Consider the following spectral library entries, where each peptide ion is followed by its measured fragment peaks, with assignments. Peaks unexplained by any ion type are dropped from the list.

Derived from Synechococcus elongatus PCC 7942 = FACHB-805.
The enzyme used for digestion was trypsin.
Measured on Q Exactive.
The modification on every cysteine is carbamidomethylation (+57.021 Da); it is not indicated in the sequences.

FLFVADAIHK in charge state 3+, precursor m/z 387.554
110.072 154 immonium H
120.081 999 immonium F
129.102 24 y1-18
130.086 14 y1-17
147.113 17 y1
187.071 10 int AD
219.149 152 int FV-28
233.165 180 a2
247.144 29 int FV
251.150 19 int IH
258.108 25 int ADA
261.160 70 b2
266.161 71 y2-18
284.171 132 y2
322.187 14 int AIH
357.177 12 int VADA
397.255 20 y3
408.228 13 b3
468.293 30 y4
583.320 23 y5
654.356 72 y6
753.425 24 y7
Confidence: secure